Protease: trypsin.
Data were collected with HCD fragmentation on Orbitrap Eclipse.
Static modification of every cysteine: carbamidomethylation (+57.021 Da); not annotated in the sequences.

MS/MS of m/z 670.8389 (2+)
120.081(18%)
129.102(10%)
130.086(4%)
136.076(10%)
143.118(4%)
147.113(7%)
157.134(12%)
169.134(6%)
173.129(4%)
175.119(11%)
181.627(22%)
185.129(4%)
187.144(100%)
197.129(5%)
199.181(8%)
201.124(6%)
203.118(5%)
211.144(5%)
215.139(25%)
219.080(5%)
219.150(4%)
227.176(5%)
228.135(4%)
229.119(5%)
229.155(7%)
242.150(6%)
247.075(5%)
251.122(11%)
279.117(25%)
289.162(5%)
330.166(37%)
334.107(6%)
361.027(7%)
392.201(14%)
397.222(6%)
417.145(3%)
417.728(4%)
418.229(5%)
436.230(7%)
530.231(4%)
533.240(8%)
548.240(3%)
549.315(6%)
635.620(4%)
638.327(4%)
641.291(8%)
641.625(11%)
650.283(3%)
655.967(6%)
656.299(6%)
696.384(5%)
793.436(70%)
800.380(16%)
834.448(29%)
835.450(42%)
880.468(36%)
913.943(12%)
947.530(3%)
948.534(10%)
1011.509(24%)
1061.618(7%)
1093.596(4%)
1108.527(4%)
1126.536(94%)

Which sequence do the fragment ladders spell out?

Converting the precursor at m/z 670.8389 (2+) to neutral mass gives 1339.663 Da.

y series from the C-terminal end, starting value H2O + H+ (19.018):
y1 175.119: +156.101 = R
y2 289.162: +114.043 = N
y3 436.230: +147.068 = F
y4 549.315: +113.085 = L/I
y5 696.384: +147.069 = F
y6 793.436: +97.052 = P
y7 880.468: +87.032 = S
y8 1011.509: +131.041 = M
y9 1126.536: +115.027 = D
How far from the last y ion to MH+? 214.13 = a gap consistent with L/I + T

b-ion series, N-terminus onward, starting at 1.007 (a proton):
b2 215.139: +214.132 = a gap consistent with L/I + T
b3 330.166: +115.027 = D
b5 548.240: +218.074 = a gap consistent with A + M(+15.99), or M + S

Result: {214.132}DMSPFLFNR, incomplete where a mass is shown. Read L as L or I.

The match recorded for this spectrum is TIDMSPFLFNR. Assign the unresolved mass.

- TI: calculated 214.132, observed 214.132
The peptide's calculated mass is 1339.659 Da.

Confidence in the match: almost certain, 99%
Ions assigned:
- 175.12: y1
- 289.16: y2
- 436.23: y3
- 549.32: y4
- 696.38: y5
- 793.44: y6
- 397.22: y6^2
- 880.47: y7
- 1011.51: y8
- 1126.54: y9
- 215.14: b2
- 330.17: b3
- 548.24: b5
- 1108.53: y9-H2O
- 197.13: b2-H2O
- 530.23: b5-H2O
- 187.14: a2
- 201.12: ID-CO internal
- 219.08: MS internal
- 229.12: ID internal
- 247.08: DM internal
- 334.11: DMS internal
- 120.08: F immonium